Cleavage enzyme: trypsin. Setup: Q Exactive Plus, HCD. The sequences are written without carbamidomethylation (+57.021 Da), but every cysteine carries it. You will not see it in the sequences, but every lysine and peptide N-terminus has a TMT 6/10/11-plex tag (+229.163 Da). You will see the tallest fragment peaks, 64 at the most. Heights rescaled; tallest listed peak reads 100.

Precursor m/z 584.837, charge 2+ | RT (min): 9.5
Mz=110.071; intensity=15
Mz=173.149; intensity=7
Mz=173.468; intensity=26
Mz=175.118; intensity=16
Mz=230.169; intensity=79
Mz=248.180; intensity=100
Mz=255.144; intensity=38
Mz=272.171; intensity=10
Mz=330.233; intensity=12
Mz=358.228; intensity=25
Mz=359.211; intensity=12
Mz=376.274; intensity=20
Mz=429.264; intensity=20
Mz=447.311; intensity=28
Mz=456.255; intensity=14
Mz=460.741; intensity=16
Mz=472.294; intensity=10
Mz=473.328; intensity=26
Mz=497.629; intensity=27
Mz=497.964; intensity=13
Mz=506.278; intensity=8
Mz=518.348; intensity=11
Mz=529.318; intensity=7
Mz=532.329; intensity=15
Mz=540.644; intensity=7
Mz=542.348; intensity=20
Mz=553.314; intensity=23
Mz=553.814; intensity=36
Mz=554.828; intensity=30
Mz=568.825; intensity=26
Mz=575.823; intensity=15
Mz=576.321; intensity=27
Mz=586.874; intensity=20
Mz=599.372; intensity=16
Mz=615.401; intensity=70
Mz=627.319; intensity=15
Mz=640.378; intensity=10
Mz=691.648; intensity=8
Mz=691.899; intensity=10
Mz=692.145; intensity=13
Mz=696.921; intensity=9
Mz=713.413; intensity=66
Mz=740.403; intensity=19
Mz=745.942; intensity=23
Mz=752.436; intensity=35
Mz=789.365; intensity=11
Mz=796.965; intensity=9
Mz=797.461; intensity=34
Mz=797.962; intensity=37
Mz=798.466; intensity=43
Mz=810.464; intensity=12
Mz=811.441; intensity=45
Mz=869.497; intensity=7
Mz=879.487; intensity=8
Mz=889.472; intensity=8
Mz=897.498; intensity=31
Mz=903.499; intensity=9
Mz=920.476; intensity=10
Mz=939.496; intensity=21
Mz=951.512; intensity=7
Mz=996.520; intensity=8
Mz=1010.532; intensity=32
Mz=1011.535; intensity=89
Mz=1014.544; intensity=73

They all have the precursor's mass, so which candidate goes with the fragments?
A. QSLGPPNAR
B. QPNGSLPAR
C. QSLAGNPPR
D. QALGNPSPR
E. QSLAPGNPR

D (QALGNPSPR). Match counts for b and y ions: 3 for A, 4 for B, 5 for C, 13 for D and 5 for E.

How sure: very likely, 90%
Fragment annotation: y1 at 175.12; y2 at 272.17; y4 at 456.26; y6 at 627.32; y7 at 740.40; y8 at 811.44; b1 at 358.23; b2 at 429.26; b3 at 542.35; b4 at 599.37; b5 at 713.41; b6 at 810.46; b7 at 897.50; y2-17 at 255.14; b7-18 at 879.49; a1 at 330.23; a7 at 869.50; precursor-18^2 at 575.82; precursor-17^2 at 576.32; tag ion at 230.17